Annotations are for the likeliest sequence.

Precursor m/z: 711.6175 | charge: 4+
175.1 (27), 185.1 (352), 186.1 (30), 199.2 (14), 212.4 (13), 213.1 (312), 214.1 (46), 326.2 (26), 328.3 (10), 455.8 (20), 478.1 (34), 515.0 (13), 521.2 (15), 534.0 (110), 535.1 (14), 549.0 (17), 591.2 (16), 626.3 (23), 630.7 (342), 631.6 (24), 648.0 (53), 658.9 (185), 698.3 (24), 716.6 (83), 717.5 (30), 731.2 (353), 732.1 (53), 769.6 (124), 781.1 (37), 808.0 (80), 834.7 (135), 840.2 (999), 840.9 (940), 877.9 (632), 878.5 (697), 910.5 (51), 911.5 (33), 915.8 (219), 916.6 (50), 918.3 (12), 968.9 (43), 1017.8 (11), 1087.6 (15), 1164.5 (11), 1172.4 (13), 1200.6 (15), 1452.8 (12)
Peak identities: {"175.1": "y1 +R", "910.5": "y8", "534.0": "y9 2+ +R", "648.0": "y11 2+ +LD", "716.6": "y12 2+ +H", "478.1": "y12 3+", "781.1": "y13 2+ +E", "968.9": "y16 2+ +DFI", "731.2": "y18 3+ +VR", "769.6": "y19 3+ +D", "808.0": "y20 3+ +D", "840.2": "y21 3+ +P", "877.9": "y22 3+ +L", "915.8": "y23 3+ +I", "213.1": "b2 +VI", "326.2": "b3 +L", "185.1": "a2", "911.5": "y8 iso1"}
First choice: VILPDDVRDFIEHLDRPPGSSYFR
Match confidence: 99%
Modified residues: none
Share of listed intensity explained: 56%
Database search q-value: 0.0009
Residues the ladder does not order: V7-R8, D9-I11, L14-D15, P17-F23

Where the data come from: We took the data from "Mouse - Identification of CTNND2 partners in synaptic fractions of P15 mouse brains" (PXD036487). The sample was obtained from Mus musculus. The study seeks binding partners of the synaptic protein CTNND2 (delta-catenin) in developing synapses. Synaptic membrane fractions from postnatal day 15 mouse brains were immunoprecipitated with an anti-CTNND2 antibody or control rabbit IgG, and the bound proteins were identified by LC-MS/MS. Sample details: strain: Swiss; material: brain synaptic membrane fraction; time: postnatal day 15. Digestion: trypsin. Recorded with HCD fragmentation (instrument: Orbitrap Fusion). The fragment scans are low resolution (about ±0.5 m/z).